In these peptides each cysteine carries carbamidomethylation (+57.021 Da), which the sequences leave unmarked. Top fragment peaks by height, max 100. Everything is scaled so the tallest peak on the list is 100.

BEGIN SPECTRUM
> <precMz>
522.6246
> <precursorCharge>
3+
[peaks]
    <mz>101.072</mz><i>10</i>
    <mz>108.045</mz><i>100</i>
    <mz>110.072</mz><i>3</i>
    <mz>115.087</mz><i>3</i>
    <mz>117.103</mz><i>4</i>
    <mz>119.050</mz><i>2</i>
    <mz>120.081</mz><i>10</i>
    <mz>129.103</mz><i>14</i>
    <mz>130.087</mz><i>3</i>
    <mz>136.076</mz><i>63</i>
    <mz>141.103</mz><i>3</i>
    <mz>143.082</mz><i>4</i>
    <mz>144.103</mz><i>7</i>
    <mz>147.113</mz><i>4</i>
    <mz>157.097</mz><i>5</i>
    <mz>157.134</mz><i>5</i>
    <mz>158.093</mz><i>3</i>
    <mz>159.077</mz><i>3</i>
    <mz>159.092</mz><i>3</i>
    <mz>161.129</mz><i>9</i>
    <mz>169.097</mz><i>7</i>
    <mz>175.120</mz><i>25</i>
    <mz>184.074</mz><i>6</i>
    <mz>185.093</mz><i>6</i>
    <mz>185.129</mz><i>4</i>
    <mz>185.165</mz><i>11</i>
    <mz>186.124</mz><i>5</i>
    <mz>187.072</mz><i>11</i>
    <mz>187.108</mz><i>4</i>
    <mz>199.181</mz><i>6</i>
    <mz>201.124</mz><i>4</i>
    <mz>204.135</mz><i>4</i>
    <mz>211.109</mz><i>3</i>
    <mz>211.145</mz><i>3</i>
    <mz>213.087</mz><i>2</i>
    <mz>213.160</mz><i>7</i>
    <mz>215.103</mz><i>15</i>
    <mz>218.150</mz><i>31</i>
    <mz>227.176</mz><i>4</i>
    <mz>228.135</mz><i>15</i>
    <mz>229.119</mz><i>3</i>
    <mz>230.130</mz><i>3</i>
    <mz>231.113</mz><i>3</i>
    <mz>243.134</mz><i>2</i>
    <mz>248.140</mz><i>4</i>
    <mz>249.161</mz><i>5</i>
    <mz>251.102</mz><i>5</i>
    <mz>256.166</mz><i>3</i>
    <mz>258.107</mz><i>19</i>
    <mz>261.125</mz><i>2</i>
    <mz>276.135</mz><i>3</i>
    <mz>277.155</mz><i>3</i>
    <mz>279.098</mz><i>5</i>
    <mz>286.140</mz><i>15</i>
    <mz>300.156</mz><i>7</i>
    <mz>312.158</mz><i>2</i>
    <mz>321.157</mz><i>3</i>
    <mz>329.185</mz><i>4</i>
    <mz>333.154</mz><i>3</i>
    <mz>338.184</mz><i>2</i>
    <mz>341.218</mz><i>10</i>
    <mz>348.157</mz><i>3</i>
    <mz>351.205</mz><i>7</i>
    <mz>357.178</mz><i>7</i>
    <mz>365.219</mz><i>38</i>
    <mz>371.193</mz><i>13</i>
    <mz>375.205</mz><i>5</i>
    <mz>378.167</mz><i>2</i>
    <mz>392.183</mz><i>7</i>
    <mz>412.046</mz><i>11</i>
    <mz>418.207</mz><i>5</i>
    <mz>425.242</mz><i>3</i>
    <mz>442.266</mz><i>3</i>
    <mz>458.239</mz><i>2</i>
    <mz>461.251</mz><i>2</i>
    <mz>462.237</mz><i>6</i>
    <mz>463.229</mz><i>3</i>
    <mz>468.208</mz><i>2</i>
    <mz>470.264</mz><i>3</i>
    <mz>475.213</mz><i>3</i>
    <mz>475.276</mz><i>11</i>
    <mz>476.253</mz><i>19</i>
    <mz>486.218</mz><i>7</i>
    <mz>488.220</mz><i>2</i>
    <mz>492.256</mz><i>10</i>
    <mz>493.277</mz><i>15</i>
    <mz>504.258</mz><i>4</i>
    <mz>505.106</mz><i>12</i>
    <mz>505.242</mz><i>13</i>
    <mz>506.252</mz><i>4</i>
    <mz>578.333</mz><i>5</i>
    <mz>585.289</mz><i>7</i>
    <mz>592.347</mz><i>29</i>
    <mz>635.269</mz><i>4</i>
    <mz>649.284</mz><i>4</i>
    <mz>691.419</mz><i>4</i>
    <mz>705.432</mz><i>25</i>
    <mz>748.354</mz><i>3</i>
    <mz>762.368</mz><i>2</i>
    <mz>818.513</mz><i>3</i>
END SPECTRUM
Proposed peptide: unassigned

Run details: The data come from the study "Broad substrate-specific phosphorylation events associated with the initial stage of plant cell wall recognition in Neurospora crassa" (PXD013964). Species of origin: Neurospora crassa. Experimental condition: strain: FGSC 2489; genotype: wild type; medium: Vogel's salts, pre-grown on 2% sucrose; treatment: cellobiose; dose: 0.5%; time: 2 minute. Protein digestion was performed with trypsin. The data come from Q Exactive.